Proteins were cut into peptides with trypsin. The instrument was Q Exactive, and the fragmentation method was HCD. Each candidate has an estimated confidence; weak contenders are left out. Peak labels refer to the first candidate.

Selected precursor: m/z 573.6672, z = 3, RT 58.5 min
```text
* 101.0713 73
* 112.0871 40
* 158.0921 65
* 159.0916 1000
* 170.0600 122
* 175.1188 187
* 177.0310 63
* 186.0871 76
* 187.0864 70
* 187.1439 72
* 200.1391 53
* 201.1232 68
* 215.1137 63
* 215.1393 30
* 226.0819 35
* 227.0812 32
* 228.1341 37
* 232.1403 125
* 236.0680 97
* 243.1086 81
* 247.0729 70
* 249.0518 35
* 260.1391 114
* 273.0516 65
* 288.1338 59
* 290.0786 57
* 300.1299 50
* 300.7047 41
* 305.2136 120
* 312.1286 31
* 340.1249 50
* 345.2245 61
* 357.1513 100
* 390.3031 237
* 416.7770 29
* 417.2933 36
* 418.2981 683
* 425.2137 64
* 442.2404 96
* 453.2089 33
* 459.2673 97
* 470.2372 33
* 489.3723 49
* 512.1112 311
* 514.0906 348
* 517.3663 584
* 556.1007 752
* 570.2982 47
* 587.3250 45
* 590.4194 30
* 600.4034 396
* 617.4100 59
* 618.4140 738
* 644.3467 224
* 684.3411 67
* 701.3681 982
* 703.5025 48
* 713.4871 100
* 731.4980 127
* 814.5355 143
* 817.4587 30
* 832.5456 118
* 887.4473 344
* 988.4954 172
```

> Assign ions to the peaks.
175.12 y1 | 232.14 y2 | 345.22 y3 | 459.27 y4 | 587.33 y5 | 644.35 y6 | 701.37 y7 | 887.45 y8 | 988.50 y9 | 418.30 b1 | 517.37 b2 | 618.41 b3 | 731.50 b4 | 832.55 b5 | 158.09 y1-NH3 | 215.11 y2-NH3 | 442.24 y4-NH3 | 570.30 y5-NH3 | 684.34 y7-NH3 | 600.40 b3-H2O | 713.49 b4-H2O | 814.54 b5-H2O | 390.30 a1 | 489.37 a2 | 590.42 a3 | 703.50 a4 | 186.09 int. GQ | 187.14 int. TI-CO | 200.14 int. NI-CO | 201.12 int. VT | 215.14 int. TI | 228.13 int. NI | 243.11 int. QN | 260.14 int. TW-CO | 288.13 int. TW | 300.13 int. GQN | 357.15 int. GGQN | 101.07 Q immonium | 112.09 R-NH3 immonium | 159.09 W immonium | 305.21 tag ion

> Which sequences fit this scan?
1. [TMTpro]-IVTITWGGQNIGR, very high

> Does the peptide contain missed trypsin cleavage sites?
No missed cleavages.

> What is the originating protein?
Filamin-A (FLNA, P21333), residues 551 to 563.